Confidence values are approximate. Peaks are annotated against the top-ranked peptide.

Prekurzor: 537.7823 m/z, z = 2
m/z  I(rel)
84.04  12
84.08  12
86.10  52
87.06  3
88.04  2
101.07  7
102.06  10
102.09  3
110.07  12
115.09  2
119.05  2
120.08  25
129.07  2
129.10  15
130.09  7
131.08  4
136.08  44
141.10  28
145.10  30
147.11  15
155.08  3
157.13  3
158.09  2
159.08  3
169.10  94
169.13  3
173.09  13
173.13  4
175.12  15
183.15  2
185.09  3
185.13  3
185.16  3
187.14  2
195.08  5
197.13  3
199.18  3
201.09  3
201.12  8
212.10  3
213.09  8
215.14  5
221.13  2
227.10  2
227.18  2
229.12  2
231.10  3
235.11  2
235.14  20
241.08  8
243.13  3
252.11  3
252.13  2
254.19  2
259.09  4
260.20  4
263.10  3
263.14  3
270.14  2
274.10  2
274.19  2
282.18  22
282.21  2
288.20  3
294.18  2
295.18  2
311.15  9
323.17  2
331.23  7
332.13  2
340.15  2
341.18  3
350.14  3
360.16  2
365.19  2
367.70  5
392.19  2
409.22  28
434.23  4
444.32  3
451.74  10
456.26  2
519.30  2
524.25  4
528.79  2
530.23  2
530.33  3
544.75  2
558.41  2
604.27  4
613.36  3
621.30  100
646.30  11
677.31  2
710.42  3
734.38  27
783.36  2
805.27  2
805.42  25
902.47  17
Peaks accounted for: imm L/I 86.10 | imm D 88.04 | imm F 120.08 | int AP-CO 141.10 | a2 145.10 | b2-H2O 155.08 | int AL-CO 157.13 | y1-NH3 158.09 | int AP 169.10 | b2 173.09 | y1 175.12 | int PD-CO 185.09 | int AL 185.13 | int PD 213.09 | int FS 235.11 | b3-H2O 252.13 | int DF 263.10 | b3 270.14 | int PAL 282.18 | y5²⁺ 311.15 | b4-H2O 323.17 | int DFS-H2O 332.13 | b4 341.18 | int DFS 350.14 | int PDF 360.16 | y6²⁺ 367.70 | y3-NH3 392.19 | y3 409.22 | y8²⁺ 451.74 | y4 524.25 | y5-NH3 604.27 | y5 621.30 | y6 734.38 | y7 805.42 | y8 902.47
First choice: TAPALPDFSR
Assignment confidence: high, 99%
Mods: none; Elemental formula: C48H75N13O15; Monoisotopic mass: 1073.5506 Da; Error: -0.5 ppm; Bonds covered: 7 of 9; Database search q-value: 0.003; Specificity: one end was not made by the enzyme; Stretches of unproven order: T1-A2, F8-S9

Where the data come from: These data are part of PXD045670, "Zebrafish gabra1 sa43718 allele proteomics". Organism: Danio rerio. Conditions of this sample: material: whole brain homogenate. Digestion of the proteins employed trypsin. The experiment used Q Exactive as its mass spectrometer.